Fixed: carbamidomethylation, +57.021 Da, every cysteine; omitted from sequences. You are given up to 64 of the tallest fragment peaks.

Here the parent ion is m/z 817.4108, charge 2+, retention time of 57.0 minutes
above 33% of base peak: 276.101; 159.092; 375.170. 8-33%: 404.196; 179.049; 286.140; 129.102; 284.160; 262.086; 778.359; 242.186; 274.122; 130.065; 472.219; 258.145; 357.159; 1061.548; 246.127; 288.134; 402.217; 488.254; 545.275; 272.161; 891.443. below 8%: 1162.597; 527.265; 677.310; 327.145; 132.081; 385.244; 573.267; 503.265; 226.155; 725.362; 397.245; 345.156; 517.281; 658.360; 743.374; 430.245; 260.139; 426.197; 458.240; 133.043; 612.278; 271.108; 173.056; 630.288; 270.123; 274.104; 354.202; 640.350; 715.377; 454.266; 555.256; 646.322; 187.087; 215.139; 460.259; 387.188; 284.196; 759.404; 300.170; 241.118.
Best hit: DGIWTGLITCLKPC (prob. 99%)
Modifications: only the fixed ones | Elemental formula: C72H116N18O21S2 | Calculated mass: 1632.8004 Da | Mass error: +4.1 ppm | Explained intensity: 82% | Backbone bonds with an ion: 12 of 13 | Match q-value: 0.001 | Observed mass: 1632.807 Da | Specificity: one end was not made by the enzyme | Residues the ladder does not order: D1-G2
Interpreted peaks: C(cam) immonium at 133.043; W immonium at 159.092; b2 at 173.056; y1 at 179.049; internal IT at 215.139; internal KP at 226.155; internal LK at 242.186; internal CL-28 at 246.127; a3 at 258.145; internal WT-28 at 260.139; internal TC at 262.086; internal WT-18 at 270.123; internal TGL at 272.161; internal CL at 274.122; y2 at 276.101; internal GLI at 284.196; b3 at 286.140; internal WT at 288.134; internal IW at 300.170; internal WTG-18 at 327.145; internal WTG at 345.156; internal ITC-18 at 357.159; internal ITC at 375.170; internal TGLI at 385.244; internal CLK at 402.217; y3 at 404.196; internal GIWT at 458.240; b4 at 472.219; internal LITC at 488.254; internal TCLK at 503.265; y4 at 517.281; a5 at 545.275; b5-18 at 555.256; b5 at 573.267; b6-18 at 612.278; b6 at 630.288; y5 at 677.310; a7 at 715.377; b7-18 at 725.362; b7 at 743.374; y6 at 778.359; y7 at 891.443; y9 at 1061.548; y10 at 1162.597

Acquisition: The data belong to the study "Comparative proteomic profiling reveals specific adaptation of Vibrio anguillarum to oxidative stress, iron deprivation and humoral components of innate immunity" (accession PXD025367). Cultures in LB with 2% salt (LBs20) at 25°C harvested at several OD600 values or grown in M9va with salmon serum; pellet and secretome separated, bead homogenization, TCA precipitation, trypsin digestion, nanoLC-MS/MS on Ultimate 3000 with Q Exactive. Experimental condition: organism: Vibrio anguillarum. Digestion enzyme: trypsin. These are HCD spectra acquired on Q Exactive.